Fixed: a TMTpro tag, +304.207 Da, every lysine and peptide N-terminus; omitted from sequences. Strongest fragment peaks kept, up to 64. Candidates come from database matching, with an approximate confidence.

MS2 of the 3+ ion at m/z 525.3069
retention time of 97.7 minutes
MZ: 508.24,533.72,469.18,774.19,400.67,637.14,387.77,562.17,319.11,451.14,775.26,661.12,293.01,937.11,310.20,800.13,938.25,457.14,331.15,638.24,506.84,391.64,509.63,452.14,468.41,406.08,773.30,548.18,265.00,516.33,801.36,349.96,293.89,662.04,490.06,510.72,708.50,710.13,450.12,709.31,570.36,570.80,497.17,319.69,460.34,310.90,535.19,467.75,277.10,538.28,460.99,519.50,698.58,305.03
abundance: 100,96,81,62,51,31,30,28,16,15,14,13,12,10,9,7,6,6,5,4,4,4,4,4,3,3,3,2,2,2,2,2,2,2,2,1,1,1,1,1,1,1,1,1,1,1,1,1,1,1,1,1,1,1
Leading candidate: NELLYEGK
Probability: 99%
Modifications: only the fixed ones; Molecular formula: C59[13C]14H118N12[15N]4O21; Precursor mass error: -1.3 ppm; Cleavages seen: 6 of 7; Stretches of unproven order: N1-E2
Peak labels: y3++ = 319.11, b4++ = 387.77, y4-H2O++ = 391.64, y4++ = 400.67, y1 = 451.14, y1 13C = 452.14, y5++ = 457.14, b5++ = 469.18, y2 = 508.24, b6++ = 533.72, b2 = 548.18, b7++ = 562.17, y3 = 637.14, y3 13C = 638.24, b3 = 661.12, b3 13C = 662.04, b4 = 774.19, b4 13C = 775.26, y4 = 800.13

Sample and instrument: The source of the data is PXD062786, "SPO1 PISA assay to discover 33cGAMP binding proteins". In terms of species, the sample is from Bacillus phage SPO1. Recorded for this sample: material: phage-infected cell lysate; extract: soluble protein after heat treatment (PISA); multiplexed conditions: buffer control, 3′3′-cGAMP 200 µM, 3′3′-cGG 200 µM; heat gradient 48–58 °C. Protease for the digest: trypsin. Mass spectrometer Orbitrap Eclipse, fragmentation CID. Expect fragment mass errors of up to 0.5 m/z.